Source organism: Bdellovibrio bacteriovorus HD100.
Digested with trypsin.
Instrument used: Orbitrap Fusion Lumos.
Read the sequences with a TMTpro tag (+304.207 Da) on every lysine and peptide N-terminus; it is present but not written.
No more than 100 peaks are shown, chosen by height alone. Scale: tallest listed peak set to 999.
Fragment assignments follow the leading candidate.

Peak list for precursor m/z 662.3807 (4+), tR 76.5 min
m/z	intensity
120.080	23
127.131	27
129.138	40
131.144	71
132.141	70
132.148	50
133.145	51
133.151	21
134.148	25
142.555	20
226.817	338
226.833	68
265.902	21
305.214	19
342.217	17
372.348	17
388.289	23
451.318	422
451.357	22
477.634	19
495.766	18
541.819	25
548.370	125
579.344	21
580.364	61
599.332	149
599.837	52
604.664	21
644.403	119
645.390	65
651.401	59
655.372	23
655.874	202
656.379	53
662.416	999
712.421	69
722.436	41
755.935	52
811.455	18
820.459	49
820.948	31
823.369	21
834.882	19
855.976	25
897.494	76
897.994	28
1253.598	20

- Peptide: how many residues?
  Residue count: 16.

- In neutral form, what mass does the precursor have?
  (m/z − 1.00728) × 4 = 2645.494 Da.

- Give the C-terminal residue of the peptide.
  K, lysine.

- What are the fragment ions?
  451.318 -> y1+ +K, 580.364 -> y2+ +E, 651.401 -> y3+ +A, 722.436 -> y4+ +A, 541.819 -> b4++, 599.332 -> b5++ +D, 655.874 -> b6++ +I, 712.421 -> b7++ +I, 755.935 -> b8++ +S, 820.459 -> b9++ +E, 855.976 -> b10++ +A, 811.455 -> b9-H2O++, 897.494 -> b11-H2O++, 305.214 -> tag ion, 127.131 -> reporter ion, 129.138 -> reporter ion, 131.144 -> reporter ion, 132.141 -> reporter ion, 132.148 -> reporter ion, 133.145 -> reporter ion, 133.151 -> reporter ion, 134.148 -> reporter ion, 599.837 -> b5++ isotope, 656.379 -> b6++ isotope, 897.994 -> b11-H2O++ isotope

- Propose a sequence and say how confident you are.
  #1 KDTEDIISEATLAAEK [0.99]

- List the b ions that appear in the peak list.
  b4, b5, b6, b7, b8, b9 and b10.